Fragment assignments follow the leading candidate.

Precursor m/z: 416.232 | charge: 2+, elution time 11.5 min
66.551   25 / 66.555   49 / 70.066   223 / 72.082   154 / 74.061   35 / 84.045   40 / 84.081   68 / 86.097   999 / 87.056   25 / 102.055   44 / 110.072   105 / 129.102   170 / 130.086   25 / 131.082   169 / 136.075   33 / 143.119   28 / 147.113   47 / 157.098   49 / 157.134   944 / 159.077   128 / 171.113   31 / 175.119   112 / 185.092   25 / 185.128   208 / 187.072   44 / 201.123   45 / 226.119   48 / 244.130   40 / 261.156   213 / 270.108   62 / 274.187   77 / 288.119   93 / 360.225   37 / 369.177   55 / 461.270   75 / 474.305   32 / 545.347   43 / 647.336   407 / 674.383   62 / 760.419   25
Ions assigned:
y1	147.113
y2	261.156
y3	360.225
y4	461.270
y6	647.336
y7	760.419
b2	185.128
y1-H2O	129.102
y1-NH3	130.086
y2-NH3	244.130
a2	157.134
internal LG-CO	143.119
internal GE-CO	159.077
internal LG	171.113
internal GE	187.072
internal TV	201.123
internal GET-H2O	270.108
internal GET	288.119
V immonium	72.082
T immonium	74.061
E-H2O immonium	84.045
K-NH3 immonium	84.081
L/I immonium	86.097
N immonium	87.056
E immonium	102.055
Interpretation: ALGETVNK [very strong, 99%]
Chemical formula: C35H62N10O13
Calculated monoisotopic mass: 830.4498 Da
Share of listed intensity explained: 78%
Bonds covered: 6 of 7
Residues the ladder does not order: G3-E4

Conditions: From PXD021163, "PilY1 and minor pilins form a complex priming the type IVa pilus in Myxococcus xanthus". Species sampled: Myxococcus xanthus DK 1622. Sample conditions: strain: DK1622 derivative. Proteolytic enzyme: trypsin. Instrument = Q Exactive.